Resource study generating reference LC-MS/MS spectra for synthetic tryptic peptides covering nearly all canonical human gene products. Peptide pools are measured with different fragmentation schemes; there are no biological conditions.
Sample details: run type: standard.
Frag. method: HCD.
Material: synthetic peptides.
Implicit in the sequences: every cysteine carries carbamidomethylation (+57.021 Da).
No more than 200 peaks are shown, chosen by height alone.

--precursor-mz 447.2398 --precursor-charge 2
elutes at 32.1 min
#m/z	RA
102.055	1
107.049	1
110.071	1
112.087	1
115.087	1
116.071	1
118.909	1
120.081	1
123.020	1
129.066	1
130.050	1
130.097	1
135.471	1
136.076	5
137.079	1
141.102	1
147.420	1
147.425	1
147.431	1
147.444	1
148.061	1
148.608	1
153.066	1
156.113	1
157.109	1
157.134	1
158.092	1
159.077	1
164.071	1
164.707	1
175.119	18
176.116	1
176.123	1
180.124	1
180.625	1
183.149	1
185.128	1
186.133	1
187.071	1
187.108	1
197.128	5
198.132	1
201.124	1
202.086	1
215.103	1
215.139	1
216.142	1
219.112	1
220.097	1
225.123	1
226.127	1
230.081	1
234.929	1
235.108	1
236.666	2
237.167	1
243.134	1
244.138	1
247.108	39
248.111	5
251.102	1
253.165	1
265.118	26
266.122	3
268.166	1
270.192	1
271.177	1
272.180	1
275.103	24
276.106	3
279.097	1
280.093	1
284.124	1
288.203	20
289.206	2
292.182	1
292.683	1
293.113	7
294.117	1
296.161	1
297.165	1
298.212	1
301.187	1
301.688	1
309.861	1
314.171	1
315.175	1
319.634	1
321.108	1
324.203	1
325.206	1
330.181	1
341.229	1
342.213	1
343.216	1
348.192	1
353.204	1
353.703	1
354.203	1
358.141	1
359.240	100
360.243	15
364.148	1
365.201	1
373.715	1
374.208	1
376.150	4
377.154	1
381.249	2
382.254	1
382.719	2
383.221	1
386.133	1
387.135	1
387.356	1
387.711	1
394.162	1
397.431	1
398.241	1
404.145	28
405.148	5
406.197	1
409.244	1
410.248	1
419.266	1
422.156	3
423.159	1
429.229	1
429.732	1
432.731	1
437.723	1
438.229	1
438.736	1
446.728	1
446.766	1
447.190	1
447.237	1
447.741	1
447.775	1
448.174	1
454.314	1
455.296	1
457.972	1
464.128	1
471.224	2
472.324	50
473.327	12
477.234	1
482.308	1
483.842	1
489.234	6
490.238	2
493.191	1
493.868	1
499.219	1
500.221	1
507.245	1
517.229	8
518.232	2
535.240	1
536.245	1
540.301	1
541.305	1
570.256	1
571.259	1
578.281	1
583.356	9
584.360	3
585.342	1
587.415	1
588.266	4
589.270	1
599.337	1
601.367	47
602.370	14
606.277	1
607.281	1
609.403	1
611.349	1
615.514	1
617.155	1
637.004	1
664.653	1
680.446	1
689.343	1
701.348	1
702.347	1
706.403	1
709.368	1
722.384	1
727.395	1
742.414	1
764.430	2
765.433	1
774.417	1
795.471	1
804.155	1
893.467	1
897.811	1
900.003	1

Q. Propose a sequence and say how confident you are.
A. EYEIAIR
Certainty: almost certain

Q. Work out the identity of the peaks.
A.
359.240	y3+
472.324	y4+
601.367	y5+
404.145	b3-H2O+
265.118	a2+
275.103	b2-H2O+
288.203	y2+
175.119	y1+
360.243	y3+ M+1
602.370	y5+ M+1
473.327	y4+ M+1
583.356	y5-H2O+
517.229	b4-H2O+
293.113	b2+
405.148	b3-H2O+ M+1
136.076	imm. Y
588.266	b5-H2O+
584.360	y5-H2O+ M+1
276.106	b2-H2O+ M+1
422.156	b3+
266.122	a2+ M+1
764.430	y6+
518.232	b4-H2O+ M+1
289.206	y2+ M+1
236.666	y4++
382.719	y6++
225.123	int. EI-H2O
215.139	int. EI-CO
292.182	y5-H2O++
243.134	int. EI
301.187	y5++
589.270	b5-H2O+ M+1
296.161	int. EIA-H2O
765.433	y6+ M+1
342.213	y3-NH3+
383.221	y6++ M+1
176.123	y1+ M+1
294.117	b2+ M+1
271.177	y2-NH3+
185.128	int. IA
423.159	b3+ M+1
157.134	int. IA-CO
237.167	y4++ M+1
341.229	y3-H2O+
158.092	y1-NH3+
447.237	prec++
314.171	int. EIA
373.715	y6-H2O++
455.296	y4-NH3+
292.683	y5-H2O++ M+1
606.277	b5+
535.240	b4+
137.079	imm. Y M+1
301.688	y5++ M+1
447.741	prec++ M+1
477.234	int. YEIA
507.245	a4+
406.197	int. YEI
394.162	a3+
454.314	y4-H2O+
343.216	y3-NH3+ M+1
226.127	int. EI-H2O M+1
607.281	b5+ M+1
297.165	int. EIA-H2O M+1
270.192	y2-H2O+
216.142	int. EI-CO M+1
298.212	int. IAI
102.055	a1+
701.348	b6-H2O+
702.347	b6-H2O+ M+1
578.281	a5+
893.467	prec+
315.175	int. EIA M+1
157.109	y1-H2O+
244.138	int. EI M+1
186.133	int. IA M+1
112.087	imm. R-NH3
536.245	b4+ M+1
272.180	y2-NH3+ M+1
374.208	y6-NH3++

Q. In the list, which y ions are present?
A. y1, y2, y3, y4, y5 and y6.

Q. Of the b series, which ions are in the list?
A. b2, b3, b4 and b5.

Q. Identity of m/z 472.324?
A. m/z 472.324: y4+, the last 4 residues (IAIR), charge 1+.